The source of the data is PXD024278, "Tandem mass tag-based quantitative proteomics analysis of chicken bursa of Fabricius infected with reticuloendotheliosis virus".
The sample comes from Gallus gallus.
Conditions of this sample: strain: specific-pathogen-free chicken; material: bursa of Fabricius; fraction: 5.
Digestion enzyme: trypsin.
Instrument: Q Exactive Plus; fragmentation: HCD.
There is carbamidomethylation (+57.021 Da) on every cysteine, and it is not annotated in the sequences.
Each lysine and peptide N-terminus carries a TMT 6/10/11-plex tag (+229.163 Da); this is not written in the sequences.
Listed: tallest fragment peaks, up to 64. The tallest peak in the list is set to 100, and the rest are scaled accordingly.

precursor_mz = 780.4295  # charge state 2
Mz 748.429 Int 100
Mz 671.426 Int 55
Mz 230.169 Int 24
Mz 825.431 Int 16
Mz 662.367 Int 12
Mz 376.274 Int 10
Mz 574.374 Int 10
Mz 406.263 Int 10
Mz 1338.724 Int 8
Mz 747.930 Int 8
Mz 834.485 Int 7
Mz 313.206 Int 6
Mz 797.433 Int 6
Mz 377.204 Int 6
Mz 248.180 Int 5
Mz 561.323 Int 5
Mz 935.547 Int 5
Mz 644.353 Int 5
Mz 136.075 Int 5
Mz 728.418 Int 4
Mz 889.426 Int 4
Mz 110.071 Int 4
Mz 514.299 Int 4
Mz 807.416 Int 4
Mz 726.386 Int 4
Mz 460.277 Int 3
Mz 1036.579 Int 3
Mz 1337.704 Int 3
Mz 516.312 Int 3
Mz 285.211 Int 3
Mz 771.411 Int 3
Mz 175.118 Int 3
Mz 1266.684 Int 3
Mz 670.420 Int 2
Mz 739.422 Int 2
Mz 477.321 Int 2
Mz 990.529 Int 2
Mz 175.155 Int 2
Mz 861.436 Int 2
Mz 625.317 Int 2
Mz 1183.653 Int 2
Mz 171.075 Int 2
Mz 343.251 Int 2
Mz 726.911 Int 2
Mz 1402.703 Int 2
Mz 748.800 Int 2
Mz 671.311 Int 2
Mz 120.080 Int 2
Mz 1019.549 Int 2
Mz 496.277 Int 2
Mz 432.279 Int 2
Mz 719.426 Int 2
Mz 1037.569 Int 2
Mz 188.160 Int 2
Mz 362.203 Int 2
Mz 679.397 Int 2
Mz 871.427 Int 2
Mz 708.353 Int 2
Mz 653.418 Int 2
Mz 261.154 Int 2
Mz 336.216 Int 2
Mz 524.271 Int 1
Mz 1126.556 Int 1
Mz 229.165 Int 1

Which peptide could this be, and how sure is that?
M(ox)FTTYPPTK
Confidence: secure, 99%

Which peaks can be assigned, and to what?
immonium F at 120.080, immonium Y at 136.075, intact tag at 230.169, y(4)++ at 336.216, y(1) at 376.274, b(1) at 377.204, b(2)-CH4SO at 460.277, y(2) at 477.321, a(2) at 496.277, b(2) at 524.271, b(3)-CH4SO at 561.323, y(3) at 574.374, b(3) at 625.317, y(4)-H2O at 653.418, b(4)-CH4SO at 662.367, y(4) at 671.426, b(4)-H2O at 708.353, parent-CH4SO++ at 748.429, b(5)-CH4SO at 825.431, y(5) at 834.485, a(5) at 861.436, b(5)-H2O at 871.427, b(5) at 889.426, y(7)-NH3 at 1019.549, y(7) at 1036.579, y(8) at 1183.653

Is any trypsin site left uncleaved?
Zero.

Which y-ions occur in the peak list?
y1, y2, y3, y4, y5, y7 and y8.

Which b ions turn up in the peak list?
b1, b2, b3 and b5.